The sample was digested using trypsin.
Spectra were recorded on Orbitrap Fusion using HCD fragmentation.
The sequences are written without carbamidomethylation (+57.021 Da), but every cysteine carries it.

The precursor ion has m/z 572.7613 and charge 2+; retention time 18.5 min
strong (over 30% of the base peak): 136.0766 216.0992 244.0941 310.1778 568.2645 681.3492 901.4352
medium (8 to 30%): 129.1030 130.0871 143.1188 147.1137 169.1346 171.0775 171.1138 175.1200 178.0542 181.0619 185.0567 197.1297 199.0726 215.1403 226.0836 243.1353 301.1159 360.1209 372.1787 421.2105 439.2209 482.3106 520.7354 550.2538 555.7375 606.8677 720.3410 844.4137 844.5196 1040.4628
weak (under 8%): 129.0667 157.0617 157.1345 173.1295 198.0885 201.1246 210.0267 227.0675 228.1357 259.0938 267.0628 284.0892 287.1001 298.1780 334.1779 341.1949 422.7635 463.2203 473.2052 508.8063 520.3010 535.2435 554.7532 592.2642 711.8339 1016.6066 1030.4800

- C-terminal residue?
  K = lysine.

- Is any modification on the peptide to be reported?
  None.

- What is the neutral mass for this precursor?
  It is 1143.508 Da, since (m/z − 1.00728) × 2 gives that value.

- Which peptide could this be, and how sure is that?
  NEGYIEEYK
How sure: confident

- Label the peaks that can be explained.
  y1-H2O = 129.10 | y1-NH3 = 130.09 | Y immonium = 136.08 | y1 = 147.11 | int(IE-CO) = 215.14 | a2 = 216.10 | b2-H2O = 226.08 | b2-NH3 = 227.07 | int(IE) = 243.14 | b2 = 244.09 | int(EE) = 259.09 | b3-NH3 = 284.09 | b3 = 301.12 | y2 = 310.18 | int(GYI) = 334.18 | int(IEE) = 372.18 | y3-H2O = 421.21 | y3 = 439.22 | int(EGYI) = 463.22 | int(YIEE) = 535.24 | y4-H2O = 550.25 | y4 = 568.26 | y5 = 681.35 | y6 = 844.41 | y7 = 901.44 | y8 = 1030.48

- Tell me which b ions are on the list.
  b2 and b3.

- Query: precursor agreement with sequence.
  Taking 572.7615 as the calculated m/z, the error equals -0.3 ppm.